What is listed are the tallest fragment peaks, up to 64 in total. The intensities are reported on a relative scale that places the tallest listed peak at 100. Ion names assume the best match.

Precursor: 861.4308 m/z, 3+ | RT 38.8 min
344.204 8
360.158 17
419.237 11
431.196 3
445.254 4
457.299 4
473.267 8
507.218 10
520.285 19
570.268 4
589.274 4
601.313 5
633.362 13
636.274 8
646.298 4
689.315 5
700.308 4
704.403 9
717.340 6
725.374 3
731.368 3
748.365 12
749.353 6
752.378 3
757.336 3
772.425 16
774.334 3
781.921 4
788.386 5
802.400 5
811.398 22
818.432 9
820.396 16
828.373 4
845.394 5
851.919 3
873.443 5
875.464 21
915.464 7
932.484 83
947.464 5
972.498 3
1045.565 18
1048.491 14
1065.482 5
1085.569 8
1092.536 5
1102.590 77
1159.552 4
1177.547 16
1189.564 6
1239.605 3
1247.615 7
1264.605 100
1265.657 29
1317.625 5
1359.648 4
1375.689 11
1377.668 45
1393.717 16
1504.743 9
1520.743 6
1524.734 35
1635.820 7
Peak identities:
y6 633.362
y7 704.403
y8 818.432
y9 875.464
y10 932.484
y11 1045.565
y12 1102.590
y13 1265.657
y14 1393.717
y16 1635.820
b3 360.158
b6 601.313
b7 748.365
b9 947.464
b11 1189.564
b12 1317.625
y10-NH3 915.464
y12-NH3 1085.569
y13-H2O 1247.615
y14-H2O 1375.689
y15-NH3 1504.743
y15-H2O++ 752.378
y17-H2O++ 873.443
Top hit: MVEIAGFAQNQQYGLGGNALTSGQK
Posterior probability: 0.99
Modifications: none
Formula: C111H176N32O37S
Calculated monoisotopic mass: 2581.2595 Da
Error: +4.3 ppm
Matched intensity: 46%
Cleavages seen: 13 of 24
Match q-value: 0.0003
Source protein: (thale cress) hypothetical protein (AXX17_At1g48980, A0A178W6Q7)
Position in protein: 149-173
Species: Arabidopsis thaliana
Order not shown by the fragments: M1-E3, I4-G6, A8-Q9, N10-Q11, L20-K25

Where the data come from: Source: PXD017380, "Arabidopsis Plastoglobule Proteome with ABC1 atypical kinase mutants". Sample organism: Arabidopsis thaliana. Thylakoids pelleted from leaf homogenate; plastoglobules released by sonication and floated on sucrose, lyophilized; SDS-PAGE, lanes cut into 7 or 9 slices, in-gel trypsin digestion; label-free nano-LC-MS/MS on Q Exactive. Digested with trypsin. Instrument: Q Exactive.